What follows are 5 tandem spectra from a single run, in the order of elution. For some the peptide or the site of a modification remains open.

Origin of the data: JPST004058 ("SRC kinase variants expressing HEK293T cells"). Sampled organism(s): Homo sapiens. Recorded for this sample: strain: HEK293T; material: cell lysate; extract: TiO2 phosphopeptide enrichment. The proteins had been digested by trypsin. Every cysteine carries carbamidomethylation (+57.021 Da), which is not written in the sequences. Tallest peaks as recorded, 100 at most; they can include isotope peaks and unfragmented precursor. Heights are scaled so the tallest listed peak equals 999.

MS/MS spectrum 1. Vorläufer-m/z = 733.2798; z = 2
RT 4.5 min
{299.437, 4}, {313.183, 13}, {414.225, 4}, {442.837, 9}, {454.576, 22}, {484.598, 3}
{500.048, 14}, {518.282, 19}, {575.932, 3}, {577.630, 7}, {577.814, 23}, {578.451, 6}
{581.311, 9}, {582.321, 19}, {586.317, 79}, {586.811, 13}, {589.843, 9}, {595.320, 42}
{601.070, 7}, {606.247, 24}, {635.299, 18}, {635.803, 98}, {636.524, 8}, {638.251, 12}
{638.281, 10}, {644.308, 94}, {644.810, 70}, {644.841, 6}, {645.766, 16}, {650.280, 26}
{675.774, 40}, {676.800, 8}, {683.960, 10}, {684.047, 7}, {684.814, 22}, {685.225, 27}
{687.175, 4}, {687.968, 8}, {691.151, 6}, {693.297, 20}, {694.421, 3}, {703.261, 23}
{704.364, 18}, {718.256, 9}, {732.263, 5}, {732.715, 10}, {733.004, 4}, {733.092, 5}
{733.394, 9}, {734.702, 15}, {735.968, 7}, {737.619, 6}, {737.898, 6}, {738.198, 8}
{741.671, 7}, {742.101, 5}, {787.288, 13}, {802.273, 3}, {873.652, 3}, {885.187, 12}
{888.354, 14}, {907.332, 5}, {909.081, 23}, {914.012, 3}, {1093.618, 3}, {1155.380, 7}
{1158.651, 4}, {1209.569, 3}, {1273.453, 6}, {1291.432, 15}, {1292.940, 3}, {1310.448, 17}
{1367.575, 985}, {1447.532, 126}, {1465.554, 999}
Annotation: nothing assigned
First choice: unidentified
Observed mass: 1464.545 Da

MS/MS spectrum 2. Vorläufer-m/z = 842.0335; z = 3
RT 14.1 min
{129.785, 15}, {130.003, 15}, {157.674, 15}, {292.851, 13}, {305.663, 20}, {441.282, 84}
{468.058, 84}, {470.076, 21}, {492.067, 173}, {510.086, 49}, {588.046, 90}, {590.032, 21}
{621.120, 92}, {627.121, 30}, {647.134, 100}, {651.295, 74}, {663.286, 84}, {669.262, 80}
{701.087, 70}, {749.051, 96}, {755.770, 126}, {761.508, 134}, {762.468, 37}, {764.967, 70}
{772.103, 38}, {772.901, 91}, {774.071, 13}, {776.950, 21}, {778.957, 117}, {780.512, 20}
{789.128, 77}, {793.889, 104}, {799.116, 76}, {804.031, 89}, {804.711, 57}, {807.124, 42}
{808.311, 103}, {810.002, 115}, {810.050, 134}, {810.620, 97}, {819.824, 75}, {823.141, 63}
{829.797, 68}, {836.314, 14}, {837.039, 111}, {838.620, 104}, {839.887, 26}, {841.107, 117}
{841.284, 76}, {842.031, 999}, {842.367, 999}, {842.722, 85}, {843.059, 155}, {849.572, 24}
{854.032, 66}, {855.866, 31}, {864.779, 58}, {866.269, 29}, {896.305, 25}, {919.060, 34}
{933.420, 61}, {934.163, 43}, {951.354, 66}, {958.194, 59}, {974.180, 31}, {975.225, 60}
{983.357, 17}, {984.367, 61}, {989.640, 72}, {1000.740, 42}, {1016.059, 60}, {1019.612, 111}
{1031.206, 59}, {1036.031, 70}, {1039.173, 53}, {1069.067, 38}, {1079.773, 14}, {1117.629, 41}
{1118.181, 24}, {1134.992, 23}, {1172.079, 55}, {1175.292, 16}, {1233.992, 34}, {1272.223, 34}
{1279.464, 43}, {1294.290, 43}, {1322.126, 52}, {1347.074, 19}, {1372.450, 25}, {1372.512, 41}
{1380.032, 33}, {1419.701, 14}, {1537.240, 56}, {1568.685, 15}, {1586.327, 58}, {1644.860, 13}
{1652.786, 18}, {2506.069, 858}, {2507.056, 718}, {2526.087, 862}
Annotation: nothing assigned
First choice: unidentified
Observed mass: 2523.079 Da

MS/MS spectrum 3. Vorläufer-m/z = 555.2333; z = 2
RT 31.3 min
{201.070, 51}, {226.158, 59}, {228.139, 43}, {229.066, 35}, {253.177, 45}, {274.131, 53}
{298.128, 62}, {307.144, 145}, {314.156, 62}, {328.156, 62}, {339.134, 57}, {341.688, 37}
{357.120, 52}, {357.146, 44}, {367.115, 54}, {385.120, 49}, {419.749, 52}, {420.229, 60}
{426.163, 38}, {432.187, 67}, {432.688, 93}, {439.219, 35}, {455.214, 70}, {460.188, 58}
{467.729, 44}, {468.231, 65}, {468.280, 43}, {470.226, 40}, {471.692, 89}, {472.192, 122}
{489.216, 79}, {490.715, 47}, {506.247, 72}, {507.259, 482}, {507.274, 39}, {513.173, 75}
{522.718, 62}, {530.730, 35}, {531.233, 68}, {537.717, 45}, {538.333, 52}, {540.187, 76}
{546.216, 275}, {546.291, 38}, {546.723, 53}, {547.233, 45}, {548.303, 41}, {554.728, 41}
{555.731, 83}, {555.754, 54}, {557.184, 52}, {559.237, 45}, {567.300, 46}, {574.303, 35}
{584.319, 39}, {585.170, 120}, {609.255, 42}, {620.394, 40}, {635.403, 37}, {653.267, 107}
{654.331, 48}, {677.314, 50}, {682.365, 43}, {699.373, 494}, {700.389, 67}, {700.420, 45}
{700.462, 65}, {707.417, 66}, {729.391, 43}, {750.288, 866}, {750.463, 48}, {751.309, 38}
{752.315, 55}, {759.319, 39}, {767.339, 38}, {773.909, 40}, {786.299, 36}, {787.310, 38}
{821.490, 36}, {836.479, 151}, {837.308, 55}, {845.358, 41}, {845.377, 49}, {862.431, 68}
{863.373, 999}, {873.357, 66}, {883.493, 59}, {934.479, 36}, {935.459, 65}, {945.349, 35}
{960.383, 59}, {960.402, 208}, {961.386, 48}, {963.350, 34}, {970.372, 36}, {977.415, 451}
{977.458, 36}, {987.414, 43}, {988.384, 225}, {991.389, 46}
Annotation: nothing assigned
First choice: no reliable match
Observed mass: 1108.452 Da

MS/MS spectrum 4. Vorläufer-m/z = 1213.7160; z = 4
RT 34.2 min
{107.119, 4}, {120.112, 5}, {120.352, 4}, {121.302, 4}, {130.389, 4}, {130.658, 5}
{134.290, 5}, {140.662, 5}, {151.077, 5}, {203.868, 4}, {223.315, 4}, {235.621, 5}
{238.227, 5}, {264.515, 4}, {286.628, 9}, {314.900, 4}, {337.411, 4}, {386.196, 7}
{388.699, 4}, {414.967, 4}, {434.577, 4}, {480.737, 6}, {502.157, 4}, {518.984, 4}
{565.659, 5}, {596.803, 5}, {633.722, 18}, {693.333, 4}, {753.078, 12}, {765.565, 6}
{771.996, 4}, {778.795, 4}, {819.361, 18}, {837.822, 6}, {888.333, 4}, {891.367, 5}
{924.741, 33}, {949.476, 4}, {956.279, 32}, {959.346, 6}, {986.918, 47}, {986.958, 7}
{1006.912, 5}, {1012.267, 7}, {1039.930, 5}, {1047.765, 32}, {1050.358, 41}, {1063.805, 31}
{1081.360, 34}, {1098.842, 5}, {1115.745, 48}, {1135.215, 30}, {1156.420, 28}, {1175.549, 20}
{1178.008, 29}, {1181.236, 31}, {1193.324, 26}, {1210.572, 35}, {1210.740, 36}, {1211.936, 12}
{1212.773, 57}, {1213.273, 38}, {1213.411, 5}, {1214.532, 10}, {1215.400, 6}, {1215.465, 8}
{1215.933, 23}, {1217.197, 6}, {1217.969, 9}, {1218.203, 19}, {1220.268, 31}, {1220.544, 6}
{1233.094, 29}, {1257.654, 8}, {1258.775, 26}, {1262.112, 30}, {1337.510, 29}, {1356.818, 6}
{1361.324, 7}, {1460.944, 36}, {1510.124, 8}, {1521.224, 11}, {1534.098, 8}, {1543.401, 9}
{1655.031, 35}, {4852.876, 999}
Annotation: nothing assigned
First choice: unknown
Observed mass: 4850.835 Da

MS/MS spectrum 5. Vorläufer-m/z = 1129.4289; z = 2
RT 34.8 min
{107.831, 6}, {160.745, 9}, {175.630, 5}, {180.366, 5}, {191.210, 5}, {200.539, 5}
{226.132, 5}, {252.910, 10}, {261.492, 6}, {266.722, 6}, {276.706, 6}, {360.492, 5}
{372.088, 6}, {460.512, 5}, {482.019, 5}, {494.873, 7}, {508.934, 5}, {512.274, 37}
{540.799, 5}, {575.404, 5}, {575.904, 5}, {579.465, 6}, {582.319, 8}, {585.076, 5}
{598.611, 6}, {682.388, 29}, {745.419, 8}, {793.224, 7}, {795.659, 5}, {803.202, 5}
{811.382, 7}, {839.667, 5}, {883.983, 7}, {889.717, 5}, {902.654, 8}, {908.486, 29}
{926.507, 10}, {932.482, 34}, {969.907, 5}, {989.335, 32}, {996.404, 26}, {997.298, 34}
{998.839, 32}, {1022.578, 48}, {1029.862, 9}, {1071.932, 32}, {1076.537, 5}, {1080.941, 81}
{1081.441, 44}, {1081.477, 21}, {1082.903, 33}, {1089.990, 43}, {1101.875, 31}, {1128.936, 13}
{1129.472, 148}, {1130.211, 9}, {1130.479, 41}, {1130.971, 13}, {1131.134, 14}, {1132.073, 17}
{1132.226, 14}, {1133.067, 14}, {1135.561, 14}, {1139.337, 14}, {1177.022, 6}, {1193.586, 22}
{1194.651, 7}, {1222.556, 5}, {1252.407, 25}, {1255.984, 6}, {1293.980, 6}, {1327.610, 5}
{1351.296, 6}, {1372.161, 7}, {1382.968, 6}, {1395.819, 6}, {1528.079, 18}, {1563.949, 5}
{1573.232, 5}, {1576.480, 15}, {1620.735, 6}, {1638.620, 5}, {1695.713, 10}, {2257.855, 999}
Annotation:
512.27	y4+
682.39	y6+
908.49	y8+
1139.34	b12-H3PO4+
1252.41	b13-H3PO4+
1576.48	b15+
2257.86	prec+
First choice: GEGGS[+79.9663]EDGS[+79.9663]EDGLPEGIHLDK (60%)
Observed mass: 2256.843 Da